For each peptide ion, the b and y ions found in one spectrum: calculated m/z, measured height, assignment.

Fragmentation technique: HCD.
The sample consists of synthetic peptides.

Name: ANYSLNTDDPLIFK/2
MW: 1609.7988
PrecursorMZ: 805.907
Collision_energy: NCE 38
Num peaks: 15
147.113 23 y1
186.087 100 b2
294.181 60 y2
349.151 19 b3
407.265 26 y3
436.183 6 b4
520.349 5 y4
617.402 73 y5
732.429 7 y6
770.388 1 y13^2
847.456 4 y7
948.504 7 y8
1062.547 9 y9
1175.631 4 y10
1262.663 5 y11

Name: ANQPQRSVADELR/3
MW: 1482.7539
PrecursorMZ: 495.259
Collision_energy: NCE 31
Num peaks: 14
175.119 5 y1
186.087 10 b2
288.203 13 y2
314.146 5 b3
417.246 9 y3
473.259 4 y8^2
532.273 7 y4
537.289 4 y9^2
585.815 100 y10^2
603.310 24 y5
649.844 23 y11^2
702.378 2 y6
706.866 5 y12^2
789.410 3 y7

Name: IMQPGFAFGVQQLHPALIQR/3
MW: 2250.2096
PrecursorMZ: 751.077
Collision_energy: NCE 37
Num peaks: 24
175.119 12 y1
245.132 14 b2
349.221 2 y6^2
373.190 23 b3
416.262 8 y3
417.751 3 y7^2
529.346 6 y4
600.383 6 y5
602.352 2 y10^2
651.886 2 y11^2
680.396 13 y12^2
697.436 100 y6
753.931 6 y13^2
789.449 4 y14^2
834.494 40 y7
891.494 2 y16^2
940.021 4 y17^2
947.578 18 y8
1075.637 14 y9
1203.696 17 y10
1302.764 4 y11
1359.786 15 y12
1506.854 7 y13
1577.891 3 y14

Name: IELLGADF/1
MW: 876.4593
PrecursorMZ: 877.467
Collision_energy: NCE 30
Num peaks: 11
166.086 7 y1
243.134 100 b2
281.113 18 y2
356.218 92 b3
409.172 6 y4
469.302 6 b4
522.256 14 y5
526.324 4 b5
597.361 4 b6
635.340 7 y6
712.388 4 b7

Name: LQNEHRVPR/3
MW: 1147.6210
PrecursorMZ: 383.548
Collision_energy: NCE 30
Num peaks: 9
175.119 6 y1
242.150 6 b2
264.174 1 y4^2
272.172 8 y2
332.704 36 y5^2
371.240 8 y3
397.225 6 y6^2
454.246 100 y7^2
518.276 100 y8^2

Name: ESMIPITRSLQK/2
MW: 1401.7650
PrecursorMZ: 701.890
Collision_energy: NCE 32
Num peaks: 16
147.113 3 y1
217.082 9 b2
275.171 1 y2
348.122 28 b3
461.206 3 b4
471.790 24 y8^2
528.332 4 y9^2
631.389 1 y5
637.368 1 y11^2
732.436 4 y6
845.520 3 y7
942.573 100 y8
1055.657 4 y9
1128.608 2 b10
1186.698 1 y10
1256.667 2 b11

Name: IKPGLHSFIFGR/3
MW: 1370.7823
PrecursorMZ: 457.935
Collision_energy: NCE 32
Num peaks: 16
175.119 7 y1
232.140 5 y2
242.186 7 b2
379.209 18 y3
432.230 38 y7^2
488.772 6 y8^2
492.293 15 y4
517.283 18 y9^2
565.809 100 y10^2
629.856 8 y11^2
639.361 31 y5
726.393 83 y6
863.452 33 y7
976.536 4 y8
1033.558 10 y9
1130.611 2 y10